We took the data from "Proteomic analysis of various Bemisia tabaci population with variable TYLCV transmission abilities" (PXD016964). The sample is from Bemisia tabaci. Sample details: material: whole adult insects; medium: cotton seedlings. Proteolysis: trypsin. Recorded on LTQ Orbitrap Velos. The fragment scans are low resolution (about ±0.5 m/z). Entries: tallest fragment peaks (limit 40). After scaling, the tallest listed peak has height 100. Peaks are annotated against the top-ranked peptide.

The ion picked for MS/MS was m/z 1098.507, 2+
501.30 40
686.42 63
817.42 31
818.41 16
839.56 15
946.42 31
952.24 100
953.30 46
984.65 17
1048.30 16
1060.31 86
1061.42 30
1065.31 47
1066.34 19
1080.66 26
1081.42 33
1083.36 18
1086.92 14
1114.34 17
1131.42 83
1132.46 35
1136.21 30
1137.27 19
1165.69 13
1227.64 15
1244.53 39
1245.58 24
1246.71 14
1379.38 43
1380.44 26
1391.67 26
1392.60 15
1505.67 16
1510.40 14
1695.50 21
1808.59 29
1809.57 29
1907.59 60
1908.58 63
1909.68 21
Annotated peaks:
501.30 → y4
686.42 → y6 +GQ
817.42 → y7 +M
946.42 → y8 +E
1060.31 → y9 +N
1131.42 → y10 +A
1244.53 → y11 +L
1391.67 → y12 +F
1505.67 → y13 +N
839.56 → y15++ +AT
952.24 → b8
1065.31 → b9 +L
1136.21 → b10 +A
1379.38 → b12 +NE
1510.40 → b13 +M
1695.50 → b15 +GQ
1808.59 → b16 +L
1907.59 → b17 +V
1114.34 → y10-NH3
1048.30 → b9-NH3
818.41 → y7 M+1
953.30 → b8 M+1
1061.42 → y9 M+1
1066.34 → b9 M+1
1132.46 → y10 M+1
1137.27 → b10 M+1
1245.58 → y11 M+1
1380.44 → b12 M+1
1392.60 → y12 M+1
1809.57 → b16 M+1
1908.58 → b17 M+1
Best match: (-17.03)-QYDEATNFLANEMGQLVNR
Reliability: 99%
Other candidates: none
Mods: cyclisation to pyroglutamate on the N-terminus; Elemental formula: C94H142N26O33S; Calculated mass: 2194.9953 Da; Cleavages seen: 12 of 18; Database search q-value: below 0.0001; Protein match: Glycerol-3-phosphate dehydrogenase (BEMITA_LOCUS6908, A0A9P0F3C6); Location: 586-604; Species: Bemisia tabaci; Neutral mass: 2194.999 Da; Stretches of unproven order: Q1-E4, A5-T6, G14-Q15, N18-R19